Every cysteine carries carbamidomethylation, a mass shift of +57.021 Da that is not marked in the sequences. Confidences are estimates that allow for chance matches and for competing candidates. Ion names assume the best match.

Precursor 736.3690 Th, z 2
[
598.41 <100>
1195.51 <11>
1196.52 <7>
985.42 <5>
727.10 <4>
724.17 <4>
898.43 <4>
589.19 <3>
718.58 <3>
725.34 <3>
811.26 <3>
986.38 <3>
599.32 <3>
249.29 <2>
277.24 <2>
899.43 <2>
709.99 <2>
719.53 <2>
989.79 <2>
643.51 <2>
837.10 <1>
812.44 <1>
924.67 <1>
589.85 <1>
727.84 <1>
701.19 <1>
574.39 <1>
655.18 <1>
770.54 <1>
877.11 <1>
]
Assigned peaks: 724.17 y6, 811.26 y7 +S, 898.43 y8 +S, 985.42 y9 +S, 1195.51 y11 +PL, 598.41 y11²⁺, 589.19 y11-H2O²⁺, 812.44 y7+i, 899.43 y8+i, 986.38 y9+i, 1196.52 y11+i
Candidate: YLPLSSSGEDLYK
Confidence: 99%
Mods: none | Molecular formula: C67H102N14O23 | Theoretical neutral mass: 1470.7242 Da | Mass error: -0.5 ppm | Bond coverage: 5 of 12 | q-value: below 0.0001

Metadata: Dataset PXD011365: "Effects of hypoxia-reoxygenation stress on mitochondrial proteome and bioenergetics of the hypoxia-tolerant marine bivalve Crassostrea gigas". The biological material was derived from Magallana gigas. The proteins were cleaved with trypsin. Fragment masses are of low resolution, good to about 0.5 m/z.